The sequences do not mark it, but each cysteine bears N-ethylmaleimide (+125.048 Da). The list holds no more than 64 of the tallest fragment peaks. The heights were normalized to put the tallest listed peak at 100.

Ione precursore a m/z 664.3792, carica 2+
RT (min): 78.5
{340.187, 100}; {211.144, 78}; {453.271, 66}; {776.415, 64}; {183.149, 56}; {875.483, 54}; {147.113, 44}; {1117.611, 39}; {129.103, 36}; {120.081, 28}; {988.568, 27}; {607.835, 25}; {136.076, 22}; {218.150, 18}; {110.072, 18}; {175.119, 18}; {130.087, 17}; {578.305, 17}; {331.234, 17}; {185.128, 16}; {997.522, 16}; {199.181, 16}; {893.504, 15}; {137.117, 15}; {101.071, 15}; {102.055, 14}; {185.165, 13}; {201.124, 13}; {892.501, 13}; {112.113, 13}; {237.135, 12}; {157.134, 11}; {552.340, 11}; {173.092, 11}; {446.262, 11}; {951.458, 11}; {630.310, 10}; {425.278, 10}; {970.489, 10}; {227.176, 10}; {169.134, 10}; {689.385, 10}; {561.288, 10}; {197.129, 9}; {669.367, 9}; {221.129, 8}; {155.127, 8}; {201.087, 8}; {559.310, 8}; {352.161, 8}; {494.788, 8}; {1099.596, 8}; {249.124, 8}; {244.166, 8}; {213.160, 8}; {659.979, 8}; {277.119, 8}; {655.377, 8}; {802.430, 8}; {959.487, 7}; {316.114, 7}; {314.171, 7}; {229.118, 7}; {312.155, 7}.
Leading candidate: (+26)-LAELVSKDDLAK (confidence 60%); another sequence or form (confidence 40%)
Precursor neutral mass: 1326.744 Da
Explained peaks: y1 (147.113) | y2 (218.150) | y3 (331.234) | y4 (446.262) | y5 (561.288) | y6 (689.385) | y7 (776.415) | y8 (875.483) | y9 (988.568) | y9++ (494.788) | y10 (1117.611) | y10++ (559.310) | b2 (211.144) | b3 (340.187) | b4 (453.271) | b5 (552.340) | b9 (997.522) | y1-H2O (129.103) | y1-NH3 (130.087) | y2-NH3 (201.124) | y10-H2O (1099.596) | a1 (112.113) | a2 (183.149) | a4 (425.278) | parent-H2O++ (655.377) | internal LA-CO (157.134) | internal AE-CO (173.092) | internal LA (185.128) | internal LV-CO (185.165) | internal AE (201.087) | internal LV (213.160) | internal DL (229.118) | internal AEL (314.171) | Imm-E (102.055)

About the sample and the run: Sample from Drosophila melanogaster. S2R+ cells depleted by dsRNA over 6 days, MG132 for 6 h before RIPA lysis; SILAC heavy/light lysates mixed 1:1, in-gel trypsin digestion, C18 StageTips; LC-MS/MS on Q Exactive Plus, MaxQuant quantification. Experimental condition: strain: S2R+; material: cells; silac mix: Hakai knockdown (heavy) vs lacZ control knockdown (light), forward. Proteins were proteolysed with trypsin. Peptides were fragmented with HCD and the spectra were recorded on Q Exactive Plus.